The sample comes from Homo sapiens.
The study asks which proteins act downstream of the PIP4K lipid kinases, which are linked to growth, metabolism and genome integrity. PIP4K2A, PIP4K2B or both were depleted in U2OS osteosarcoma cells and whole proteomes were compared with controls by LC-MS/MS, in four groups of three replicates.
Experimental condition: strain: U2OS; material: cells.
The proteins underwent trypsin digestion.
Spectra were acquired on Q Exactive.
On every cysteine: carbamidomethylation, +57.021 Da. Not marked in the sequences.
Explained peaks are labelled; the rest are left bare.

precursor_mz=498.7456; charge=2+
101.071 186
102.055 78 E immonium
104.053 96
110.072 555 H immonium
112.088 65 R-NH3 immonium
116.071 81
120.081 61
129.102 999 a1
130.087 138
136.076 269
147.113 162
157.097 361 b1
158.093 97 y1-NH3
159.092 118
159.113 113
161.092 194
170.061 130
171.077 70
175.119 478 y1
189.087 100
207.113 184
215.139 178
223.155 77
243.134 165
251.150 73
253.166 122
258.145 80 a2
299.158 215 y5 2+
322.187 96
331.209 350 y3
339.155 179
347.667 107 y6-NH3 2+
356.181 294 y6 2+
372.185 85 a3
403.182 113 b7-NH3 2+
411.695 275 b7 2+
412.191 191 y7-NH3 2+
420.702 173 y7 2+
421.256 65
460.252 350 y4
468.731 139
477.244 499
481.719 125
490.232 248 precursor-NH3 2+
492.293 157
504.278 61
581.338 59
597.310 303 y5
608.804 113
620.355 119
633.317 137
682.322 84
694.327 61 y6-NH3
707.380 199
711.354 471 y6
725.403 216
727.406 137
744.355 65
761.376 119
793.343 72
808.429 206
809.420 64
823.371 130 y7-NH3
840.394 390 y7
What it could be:
1) [Carbamyl]-IENHEGVR - 0.90
PTMs: carbamylation on the N-terminus
Molecular formula: C40H65N15O15
Calculated mass: 995.4785 Da
Mass error: -1.8 ppm
Explained intensity: 54%
Bond coverage: 6 of 7
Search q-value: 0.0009
Taxon: Homo sapiens
Precursor neutral mass: 995.477 Da
Order taken from the database: G6-V7